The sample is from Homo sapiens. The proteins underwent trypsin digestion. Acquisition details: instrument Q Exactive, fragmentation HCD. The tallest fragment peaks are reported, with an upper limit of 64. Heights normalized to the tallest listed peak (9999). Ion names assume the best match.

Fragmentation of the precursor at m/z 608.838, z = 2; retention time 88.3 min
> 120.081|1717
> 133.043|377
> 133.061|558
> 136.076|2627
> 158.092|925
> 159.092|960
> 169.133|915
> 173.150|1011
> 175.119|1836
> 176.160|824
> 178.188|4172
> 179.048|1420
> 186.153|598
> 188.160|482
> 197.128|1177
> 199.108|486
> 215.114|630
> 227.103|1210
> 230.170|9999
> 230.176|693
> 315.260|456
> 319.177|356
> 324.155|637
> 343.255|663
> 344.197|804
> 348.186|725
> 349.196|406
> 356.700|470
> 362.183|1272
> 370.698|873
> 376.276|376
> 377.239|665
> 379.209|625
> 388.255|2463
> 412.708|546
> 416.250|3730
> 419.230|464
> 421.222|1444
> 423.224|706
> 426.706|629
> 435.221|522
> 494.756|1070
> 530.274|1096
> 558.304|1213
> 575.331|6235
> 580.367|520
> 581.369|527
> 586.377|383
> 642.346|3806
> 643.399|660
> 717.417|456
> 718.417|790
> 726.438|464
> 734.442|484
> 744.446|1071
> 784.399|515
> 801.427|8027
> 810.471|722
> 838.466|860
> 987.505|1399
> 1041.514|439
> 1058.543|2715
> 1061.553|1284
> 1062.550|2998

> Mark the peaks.
m/z 175.12: y1 +R
m/z 379.21: y3 +FG
m/z 575.33: y5 +PV
m/z 801.43: y7 +PE
m/z 416.25: b1 +(tmt)-W
m/z 642.35: b3 +PE
m/z 838.47: b5 +PV
m/z 158.09: y1-17
m/z 215.11: y2-17
m/z 362.18: y3-17
m/z 558.30: y5-17
m/z 784.40: y7-17
m/z 388.26: a1
m/z 810.47: a5
m/z 324.16: int(PEP)
m/z 344.20: int(PVF)
m/z 423.22: int(PEPV)
m/z 120.08: imm. F
m/z 159.09: imm. W
m/z 230.17: whole tag

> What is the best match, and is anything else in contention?
(tmt)-WPEPVFGR
P(correct): 0.90
Other contenders: none found

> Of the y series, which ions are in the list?
y1, y3, y5 and y7.

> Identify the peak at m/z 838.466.
It is b5 at m/z 838.466: the first 5 residues (WPEPV), charge 1+.